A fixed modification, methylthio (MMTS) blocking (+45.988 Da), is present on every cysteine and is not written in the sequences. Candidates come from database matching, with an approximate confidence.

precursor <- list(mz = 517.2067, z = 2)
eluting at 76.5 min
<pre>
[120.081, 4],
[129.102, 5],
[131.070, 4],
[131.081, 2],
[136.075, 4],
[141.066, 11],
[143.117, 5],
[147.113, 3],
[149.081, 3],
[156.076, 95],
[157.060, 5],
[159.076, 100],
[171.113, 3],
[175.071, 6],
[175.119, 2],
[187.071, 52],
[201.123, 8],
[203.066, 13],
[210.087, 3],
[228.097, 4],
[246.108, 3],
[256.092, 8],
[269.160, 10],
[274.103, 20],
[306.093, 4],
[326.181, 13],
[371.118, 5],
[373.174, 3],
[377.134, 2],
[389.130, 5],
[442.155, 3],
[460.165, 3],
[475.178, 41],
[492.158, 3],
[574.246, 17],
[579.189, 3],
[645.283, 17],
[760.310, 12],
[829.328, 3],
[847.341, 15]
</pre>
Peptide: DASDAVCGLH
Certainty: almost certain
PTMs: only the fixed ones; Elemental formula: C40H64N12O16S2; Calculated monoisotopic mass: 1032.4005 Da; Precursor error: -1.6 ppm; Matched intensity: 88%; Observed mass: 1032.399 Da; Specificity: one end was not made by the enzyme; Residues whose order the peaks leave open: D1-A2
Ions assigned:
int AV-CO: 143.117
y1: 156.076
a2: 159.076
int AV: 171.113
int SD-CO: 175.071
b2: 187.071
int SD: 203.066
a3: 246.108
b3-H2O: 256.092
y2: 269.160
b3: 274.103
int VCG: 306.093
y3: 326.181
b4-H2O: 371.118
int SDAV: 373.174
int AVCG: 377.134
b4: 389.130
b5-H2O: 442.155
b5: 460.165
y4: 475.178
y5: 574.246
y6: 645.283
y7: 760.310
y8-H2O: 829.328
y8: 847.341

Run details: Material from Marchantia polymorpha was analysed. Proteolysis: trypsin. Fragmentation was carried out by HCD, with Orbitrap Exploris 480 as the instrument.